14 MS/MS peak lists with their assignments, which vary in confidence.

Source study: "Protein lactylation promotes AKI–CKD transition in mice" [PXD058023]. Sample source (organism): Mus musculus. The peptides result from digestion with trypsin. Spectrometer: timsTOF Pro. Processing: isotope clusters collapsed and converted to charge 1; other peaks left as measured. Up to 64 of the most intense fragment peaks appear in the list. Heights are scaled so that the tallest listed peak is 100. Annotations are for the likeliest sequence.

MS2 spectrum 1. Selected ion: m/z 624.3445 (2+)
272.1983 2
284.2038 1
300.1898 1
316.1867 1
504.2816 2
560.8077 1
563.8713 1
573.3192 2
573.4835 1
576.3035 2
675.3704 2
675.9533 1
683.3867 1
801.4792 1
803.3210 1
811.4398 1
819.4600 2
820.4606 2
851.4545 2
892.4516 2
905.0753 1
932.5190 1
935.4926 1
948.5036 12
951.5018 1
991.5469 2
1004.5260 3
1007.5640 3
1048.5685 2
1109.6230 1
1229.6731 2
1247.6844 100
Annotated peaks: 573.3192 is y5+, 819.4600 is y7+ +FV, 948.5036 is y8+ +E, 300.1898 is b2+ +K(lac)V, 576.3035 is b4+ +EF, 675.3704 is b5+ +V, 1004.5260 is b8+ +SEL, 272.1983 is a2+, 1247.6844 is p+, 820.4606 is y7+ isotope
Possible identities:
- K(lac)VEFVSELPK, probability 75%

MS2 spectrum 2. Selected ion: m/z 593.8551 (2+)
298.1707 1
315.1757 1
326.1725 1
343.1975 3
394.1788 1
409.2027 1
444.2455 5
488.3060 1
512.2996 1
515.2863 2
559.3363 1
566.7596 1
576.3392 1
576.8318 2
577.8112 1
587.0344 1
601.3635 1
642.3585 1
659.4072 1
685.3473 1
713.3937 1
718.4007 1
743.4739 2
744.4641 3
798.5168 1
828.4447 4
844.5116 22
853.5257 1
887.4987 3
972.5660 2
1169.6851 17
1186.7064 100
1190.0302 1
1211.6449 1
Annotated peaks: 488.3060 is y4+, 559.3363 is y5+ +A, 743.4739 is y7+ +AL, 844.5116 is y8+ +T, 972.5660 is y9+ +Q, 343.1975 is b2+ +K(hib)Q, 444.2455 is b3+ +T, 515.2863 is b4+ +A, 828.4447 is b7+ +LAE, 326.1725 is b2-NH3+, 1186.7064 is p+
Possible identities:
- K(hib)QTALAELVK, probability 90%
Monoisotopic mass: 1185.6969 Da; Intensity explained: 76%; Cleavages seen: 7 of 9; Species: Mus musculus

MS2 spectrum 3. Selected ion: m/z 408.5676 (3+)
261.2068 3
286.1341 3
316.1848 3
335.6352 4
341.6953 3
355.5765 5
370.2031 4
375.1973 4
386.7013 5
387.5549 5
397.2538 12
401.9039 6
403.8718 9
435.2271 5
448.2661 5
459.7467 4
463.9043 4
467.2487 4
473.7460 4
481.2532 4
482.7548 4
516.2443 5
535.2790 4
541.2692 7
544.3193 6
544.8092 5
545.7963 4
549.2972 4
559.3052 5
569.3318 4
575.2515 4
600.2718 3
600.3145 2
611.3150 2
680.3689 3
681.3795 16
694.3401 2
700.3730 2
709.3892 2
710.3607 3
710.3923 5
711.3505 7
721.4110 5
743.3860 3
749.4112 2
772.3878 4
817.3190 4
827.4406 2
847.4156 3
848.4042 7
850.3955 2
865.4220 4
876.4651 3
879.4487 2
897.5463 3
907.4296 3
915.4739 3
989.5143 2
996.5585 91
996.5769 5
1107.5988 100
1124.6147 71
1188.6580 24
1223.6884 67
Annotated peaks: 397.2538 is y3+ +HIK, 544.3193 is y4+ +F, 681.3795 is y5+ +H, 996.5585 is y7+ +TK(hib), 1124.6147 is y8+ +Q, 680.3689 is b5+, 827.4406 is b6+ +F, 482.7548 is b7++ +H, 1107.5988 is y8-NH3+, 473.7460 is b7-H2O++, 1223.6884 is p+, 316.1848 is internal TK(hib), 535.2790 is internal HFHI, 600.3145 is internal TK(hib)HF
Possible identities:
- VQTK(hib)HFHIK, probability 85%
Monoisotopic mass: 1222.6822 Da; Intensity explained: 64%; Cleavages seen: 6 of 8

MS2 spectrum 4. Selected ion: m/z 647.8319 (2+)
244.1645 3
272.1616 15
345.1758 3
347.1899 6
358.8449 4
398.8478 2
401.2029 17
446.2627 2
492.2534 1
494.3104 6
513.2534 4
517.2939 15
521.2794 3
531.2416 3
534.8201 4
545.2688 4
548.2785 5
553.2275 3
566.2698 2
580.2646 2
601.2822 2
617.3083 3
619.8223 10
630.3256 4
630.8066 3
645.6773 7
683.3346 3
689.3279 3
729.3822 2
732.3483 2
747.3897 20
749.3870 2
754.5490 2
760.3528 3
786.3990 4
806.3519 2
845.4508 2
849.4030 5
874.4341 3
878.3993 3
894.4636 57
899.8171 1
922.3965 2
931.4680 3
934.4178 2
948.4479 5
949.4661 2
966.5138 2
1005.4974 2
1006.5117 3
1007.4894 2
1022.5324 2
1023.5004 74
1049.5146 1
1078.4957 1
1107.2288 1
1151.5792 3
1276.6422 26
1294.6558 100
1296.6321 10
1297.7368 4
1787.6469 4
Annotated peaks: 347.1899 is y3+ +EAK, 446.2627 is y4+ +V, 517.2939 is y5+ +A, 747.3897 is y7+ +TE, 894.4636 is y8+ +F, 1023.5004 is y9+ +E, 272.1616 is b2+ +GK(hib), 401.2029 is b3+ +E, 548.2785 is b4+ +F, 849.4030 is b7+ +TEA, 729.3822 is y7-H2O+, 1005.4974 is y9-H2O+, 531.2416 is b4-NH3+, 760.3528 is b6-H2O+, 566.2698 is b10-NH3++, 244.1645 is a2+, 1294.6558 is p+
Possible identities:
- GK(hib)EFTEAVEAK, probability 90%
Monoisotopic mass: 1293.6452 Da; Intensity explained: 67%; Cleavages seen: 6 of 10; Specificity: one end was not made by the enzyme

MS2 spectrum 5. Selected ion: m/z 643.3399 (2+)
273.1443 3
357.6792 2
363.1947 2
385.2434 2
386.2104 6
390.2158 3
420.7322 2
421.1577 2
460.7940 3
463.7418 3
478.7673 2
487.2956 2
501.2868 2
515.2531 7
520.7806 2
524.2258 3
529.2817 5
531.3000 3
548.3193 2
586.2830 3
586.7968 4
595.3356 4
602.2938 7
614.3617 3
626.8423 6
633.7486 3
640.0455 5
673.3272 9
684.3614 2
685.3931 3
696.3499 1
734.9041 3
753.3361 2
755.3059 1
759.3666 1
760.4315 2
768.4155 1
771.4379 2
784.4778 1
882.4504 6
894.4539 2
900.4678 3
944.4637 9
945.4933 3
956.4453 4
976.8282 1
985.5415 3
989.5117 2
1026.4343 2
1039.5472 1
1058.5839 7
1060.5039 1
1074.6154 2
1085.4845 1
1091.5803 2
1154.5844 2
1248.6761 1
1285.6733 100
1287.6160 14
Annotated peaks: 386.2104 is y3+ +PNR, 515.2531 is y4+ +E, 602.2938 is y5+ +S, 673.3272 is y6+ +A, 944.4637 is y8+ +GK(hib), 529.2817 is y9++ +L, 586.7968 is y10++ +D, 771.4379 is b7+, 900.4678 is b8+ +E, 463.7418 is y8-H2O++, 1039.5472 is y9-H2O+, 520.7806 is y9-NH3++, 1154.5844 is y10-H2O+, 595.3356 is b5-H2O+, 882.4504 is b8-H2O+, 1285.6733 is p+, 385.2434 is internal LGK(hib)
Possible identities:
- IDLGK(hib)ASEPNR, probability 80%

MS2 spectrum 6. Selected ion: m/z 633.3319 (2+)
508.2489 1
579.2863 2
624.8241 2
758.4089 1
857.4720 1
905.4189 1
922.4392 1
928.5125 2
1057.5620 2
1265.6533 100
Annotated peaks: 758.4089 is y5+, 857.4720 is y6+ +V, 928.5125 is y7+ +A, 1057.5620 is y8+ +E, 508.2489 is b5+, 579.2863 is b6+ +A, 905.4189 is b8+ +YY, 624.8241 is p-NH3++, 1265.6533 is p+
Possible identities:
- HAEAVAYYK(hib)K, probability 40%

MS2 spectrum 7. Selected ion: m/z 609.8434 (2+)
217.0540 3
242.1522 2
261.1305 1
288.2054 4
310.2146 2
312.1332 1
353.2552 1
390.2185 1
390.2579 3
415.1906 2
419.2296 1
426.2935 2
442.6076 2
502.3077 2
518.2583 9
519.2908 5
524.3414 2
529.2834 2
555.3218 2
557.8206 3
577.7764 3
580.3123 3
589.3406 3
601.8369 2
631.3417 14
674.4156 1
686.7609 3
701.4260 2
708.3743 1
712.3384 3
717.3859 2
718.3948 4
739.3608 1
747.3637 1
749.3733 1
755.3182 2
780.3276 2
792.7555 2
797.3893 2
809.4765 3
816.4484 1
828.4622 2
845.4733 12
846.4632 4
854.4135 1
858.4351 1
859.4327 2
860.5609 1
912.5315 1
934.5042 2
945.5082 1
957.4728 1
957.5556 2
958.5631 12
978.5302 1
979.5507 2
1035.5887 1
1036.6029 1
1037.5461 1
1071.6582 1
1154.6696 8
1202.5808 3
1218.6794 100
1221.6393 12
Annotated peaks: 288.2054 is y2+ +IR, 518.2583 is y4+ +DD, 631.3417 is y5+ +I, 845.4733 is y6+ +K(hib), 958.5631 is y7+ +L, 1071.6582 is y8+ +I, 261.1305 is b2+ +M(ox)I, 701.4260 is b5+ +LK(hib)I, 816.4484 is b6+ +D, 828.4622 is y6-NH3+, 310.2146 is b3-CH4SO+, 1218.6794 is p+
Possible identities:
- M(ox)ILK(hib)IDDIR, probability 90%
Monoisotopic mass: 1217.6690 Da; Intensity explained: 57%; Cleavages seen: 7 of 8; Species: Mus musculus

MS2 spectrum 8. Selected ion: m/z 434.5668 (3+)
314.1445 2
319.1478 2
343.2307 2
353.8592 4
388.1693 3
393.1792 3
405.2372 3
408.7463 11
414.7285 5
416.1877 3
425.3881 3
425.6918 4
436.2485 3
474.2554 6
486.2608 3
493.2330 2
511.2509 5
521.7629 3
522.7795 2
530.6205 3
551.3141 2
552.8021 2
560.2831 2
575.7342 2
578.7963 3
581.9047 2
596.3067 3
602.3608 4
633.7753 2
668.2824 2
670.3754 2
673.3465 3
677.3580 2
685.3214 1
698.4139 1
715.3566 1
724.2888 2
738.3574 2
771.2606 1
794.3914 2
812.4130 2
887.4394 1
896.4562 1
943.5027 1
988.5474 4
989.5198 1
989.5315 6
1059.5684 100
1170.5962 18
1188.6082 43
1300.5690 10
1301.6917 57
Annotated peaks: 474.2554 is y4+, 408.7463 is y6++ +KK(hib), 988.5474 is y8+ +GD, 1059.5684 is y9+ +A, 353.8592 is y9+++, 1188.6082 is y10+ +E, 414.7285 is b7++, 670.3754 is y5-H2O+, 486.2608 is y8-NH3++, 1170.5962 is y10-H2O+, 596.3067 is b6-H2O+, 1301.6917 is p+
Possible identities:
- LEAGDKK(hib)PETK, probability 60%
- LEAGDK(hib)KPETK, probability 25%
The site of the modification is ambiguous.
Species: Mus musculus

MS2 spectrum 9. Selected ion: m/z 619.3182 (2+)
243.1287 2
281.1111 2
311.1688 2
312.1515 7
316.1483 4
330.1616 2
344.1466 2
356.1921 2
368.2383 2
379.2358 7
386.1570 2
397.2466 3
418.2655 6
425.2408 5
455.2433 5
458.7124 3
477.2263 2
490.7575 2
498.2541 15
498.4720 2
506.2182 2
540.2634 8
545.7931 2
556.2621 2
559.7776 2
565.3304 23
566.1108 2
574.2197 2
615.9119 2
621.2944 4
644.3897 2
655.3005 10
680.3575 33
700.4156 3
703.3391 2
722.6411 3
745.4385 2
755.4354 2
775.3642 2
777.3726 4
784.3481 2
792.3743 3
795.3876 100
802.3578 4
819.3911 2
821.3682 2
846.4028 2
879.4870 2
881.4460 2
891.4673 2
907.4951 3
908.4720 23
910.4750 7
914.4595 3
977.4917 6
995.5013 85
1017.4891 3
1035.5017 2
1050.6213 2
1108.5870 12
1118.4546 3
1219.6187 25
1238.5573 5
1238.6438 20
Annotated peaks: 418.2655 is y3+ +K(hib)GK, 565.3304 is y4+ +F, 680.3575 is y5+ +D, 795.3876 is y6+ +D, 908.4720 is y7+ +L, 995.5013 is y8+ +S, 498.2541 is y8++, 1108.5870 is y9+ +L, 330.1616 is b3+ +ELS, 777.3726 is y6-H2O+, 977.4917 is y8-H2O+, 545.7931 is y9-H2O++, 312.1515 is b3-H2O+, 425.2408 is b4-H2O+, 540.2634 is b5-H2O+, 655.3005 is b6-H2O+, 802.3578 is b7-H2O+, 316.1483 is internal SLD, 344.1466 is internal LDD
Possible identities:
- ELSLDDFK(hib)GK, probability 80%
- ELSLDDFKGK(hib), probability 10%
The site of the modification is ambiguous.

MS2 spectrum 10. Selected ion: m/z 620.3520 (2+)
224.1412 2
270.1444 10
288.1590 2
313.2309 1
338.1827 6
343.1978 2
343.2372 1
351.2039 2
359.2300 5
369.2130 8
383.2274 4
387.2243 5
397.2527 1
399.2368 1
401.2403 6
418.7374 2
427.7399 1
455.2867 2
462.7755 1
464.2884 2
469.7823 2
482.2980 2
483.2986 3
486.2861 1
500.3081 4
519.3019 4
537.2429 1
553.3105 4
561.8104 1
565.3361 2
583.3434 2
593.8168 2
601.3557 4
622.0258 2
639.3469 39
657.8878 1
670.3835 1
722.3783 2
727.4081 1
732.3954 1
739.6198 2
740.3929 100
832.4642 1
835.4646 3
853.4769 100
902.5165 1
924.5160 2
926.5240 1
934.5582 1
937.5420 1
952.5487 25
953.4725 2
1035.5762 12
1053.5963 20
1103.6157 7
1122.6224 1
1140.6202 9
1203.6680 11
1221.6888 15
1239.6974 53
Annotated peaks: 338.1827 is y2+ +YR, 639.3469 is y4+ +SK(hib), 740.3929 is y5+ +T, 853.4769 is y6+ +L, 952.5487 is y7+ +V, 1053.5963 is y8+ +T, 1140.6202 is y9+ +S, 288.1590 is b3+ +VST, 387.2243 is b4+ +V, 500.3081 is b5+ +L, 601.3557 is b6+ +T, 902.5165 is b8+ +SK(hib), 722.3783 is y5-H2O+, 835.4646 is y6-H2O+, 1035.5762 is y8-H2O+, 1122.6224 is y9-H2O+, 561.8104 is y9-H2O++, 270.1444 is b3-H2O+, 369.2130 is b4-H2O+, 482.2980 is b5-H2O+, 583.3434 is b6-H2O+, 670.3835 is b7-H2O+, 359.2300 is a4+, 1239.6974 is p+, 401.2403 is internal STVL
Possible identities:
- VSTVLTSK(hib)YR, probability 90%
Monoisotopic mass: 1238.6871 Da; Intensity explained: 82%; Cleavages seen: 7 of 9; Specificity: one end was not made by the enzyme

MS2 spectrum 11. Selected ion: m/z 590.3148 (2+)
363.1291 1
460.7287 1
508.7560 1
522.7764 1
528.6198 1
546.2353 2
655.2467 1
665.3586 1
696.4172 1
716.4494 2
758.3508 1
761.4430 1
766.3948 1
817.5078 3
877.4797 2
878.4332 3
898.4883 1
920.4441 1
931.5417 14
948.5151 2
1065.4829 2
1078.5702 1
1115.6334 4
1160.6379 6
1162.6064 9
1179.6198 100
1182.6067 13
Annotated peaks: 716.4494 is y5+, 817.5078 is y6+ +T, 931.5417 is y7+ +N, 1078.5702 is y8+ +M(ox), 363.1291 is b3+ +TM(ox)N, 920.4441 is b7+, 460.7287 is b7++, 508.7560 is b8-NH3++, 1179.6198 is p+
Possible identities:
- TM(ox)NTEK(hib)LLK, probability 35%

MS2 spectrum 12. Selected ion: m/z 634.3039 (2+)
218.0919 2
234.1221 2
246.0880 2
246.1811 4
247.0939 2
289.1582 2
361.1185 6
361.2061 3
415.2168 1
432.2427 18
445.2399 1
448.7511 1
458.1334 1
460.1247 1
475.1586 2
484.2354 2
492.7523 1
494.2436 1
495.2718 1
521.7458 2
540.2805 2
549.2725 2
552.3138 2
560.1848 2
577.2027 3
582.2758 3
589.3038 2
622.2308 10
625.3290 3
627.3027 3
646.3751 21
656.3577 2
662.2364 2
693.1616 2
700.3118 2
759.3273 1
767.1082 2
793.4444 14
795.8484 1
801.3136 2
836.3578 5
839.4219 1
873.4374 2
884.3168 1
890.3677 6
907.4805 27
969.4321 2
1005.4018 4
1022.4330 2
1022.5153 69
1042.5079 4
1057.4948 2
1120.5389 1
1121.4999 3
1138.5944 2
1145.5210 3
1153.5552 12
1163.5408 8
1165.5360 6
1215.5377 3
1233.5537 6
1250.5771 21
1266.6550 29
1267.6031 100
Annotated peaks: 246.1811 is y2+ +VK, 361.2061 is y3+ +D, 432.2427 is y4+ +A, 646.3751 is y5+ +K(hib), 793.4444 is y6+ +F, 907.4805 is y7+ +N, 1022.5153 is y8+ +D, 1153.5552 is y9+ +M, 246.0880 is b2+ +NM, 361.1185 is b3+ +D, 475.1586 is b4+ +N, 622.2308 is b5+ +F, 836.3578 is b6+ +K(hib), 1022.4330 is b8+ +AD, 1121.4999 is b9+ +V, 415.2168 is y4-NH3+, 445.2399 is y7-H2O++, 458.1334 is b4-NH3+, 890.3677 is b7-NH3+, 1005.4018 is b8-NH3+, 218.0919 is a2+, 1267.6031 is p+
Possible identities:
- NMDNFK(hib)ADVK, probability 90%
Monoisotopic mass: 1266.5914 Da; Intensity explained: 68%; Cleavages seen: 9 of 9; Species: Mus musculus

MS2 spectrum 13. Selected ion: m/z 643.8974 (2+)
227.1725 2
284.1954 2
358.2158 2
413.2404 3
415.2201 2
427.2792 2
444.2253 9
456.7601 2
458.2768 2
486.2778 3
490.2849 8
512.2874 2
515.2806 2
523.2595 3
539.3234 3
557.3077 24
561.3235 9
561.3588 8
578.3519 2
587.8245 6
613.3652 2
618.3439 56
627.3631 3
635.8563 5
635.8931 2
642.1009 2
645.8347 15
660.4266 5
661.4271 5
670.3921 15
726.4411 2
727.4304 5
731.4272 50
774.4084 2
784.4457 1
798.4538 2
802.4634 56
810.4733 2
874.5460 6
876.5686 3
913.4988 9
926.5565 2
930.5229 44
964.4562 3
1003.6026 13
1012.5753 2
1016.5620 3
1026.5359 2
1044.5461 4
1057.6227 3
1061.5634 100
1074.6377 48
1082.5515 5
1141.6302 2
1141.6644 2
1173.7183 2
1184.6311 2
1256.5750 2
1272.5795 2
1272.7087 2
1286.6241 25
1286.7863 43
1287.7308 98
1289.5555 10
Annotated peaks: 561.3588 is y5+, 660.4266 is y6+ +V, 874.5460 is y7+ +K(hib), 1003.6026 is y8+ +E, 1074.6377 is y9+ +A, 1173.7183 is y10+ +V, 284.1954 is b3+ +LVA, 413.2404 is b4+ +E, 627.3631 is b5+ +K(hib), 726.4411 is b6+ +V, 926.5565 is b8+ +TV, 1057.6227 is y9-NH3+, 578.3519 is y10-H2O++, 810.4733 is b7-NH3+, 1286.7863 is p+
Possible identities:
- LVAEK(hib)VTVITK, probability 40%

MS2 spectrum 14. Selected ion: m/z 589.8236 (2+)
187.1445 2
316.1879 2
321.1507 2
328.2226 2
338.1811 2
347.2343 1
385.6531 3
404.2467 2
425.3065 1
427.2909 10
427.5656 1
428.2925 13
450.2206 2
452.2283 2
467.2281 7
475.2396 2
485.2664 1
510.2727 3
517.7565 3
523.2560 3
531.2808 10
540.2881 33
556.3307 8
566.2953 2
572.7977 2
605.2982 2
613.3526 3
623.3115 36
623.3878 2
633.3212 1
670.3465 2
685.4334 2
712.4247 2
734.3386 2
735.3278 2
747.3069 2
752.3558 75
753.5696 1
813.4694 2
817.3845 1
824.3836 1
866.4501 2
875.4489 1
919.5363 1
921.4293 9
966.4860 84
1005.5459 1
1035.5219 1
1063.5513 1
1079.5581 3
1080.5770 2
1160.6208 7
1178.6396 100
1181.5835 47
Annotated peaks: 338.1811 is y2+ +YR, 467.2281 is y3+ +E, 566.2953 is y4+ +V, 623.3115 is y5+ +G, 752.3558 is y6+ +E, 966.4860 is y7+ +K(hib), 1079.5581 is y8+ +L, 540.2881 is y8++, 427.2909 is b3+ +VLK(hib), 556.3307 is b4+ +E, 613.3526 is b5+ +G, 712.4247 is b6+ +V, 321.1507 is y2-NH3+, 605.2982 is y5-H2O+, 734.3386 is y6-H2O+, 735.3278 is y6-NH3+, 475.2396 is y7-NH3++, 531.2808 is y8-H2O++, 1178.6396 is p+, 328.2226 is internal LK(hib)
Possible identities:
- VLK(hib)EGVEYR, probability 90%
Monoisotopic mass: 1177.6343 Da; Intensity explained: 75%; Cleavages seen: 7 of 8; Species: Mus musculus; Specificity: one end was not made by the enzyme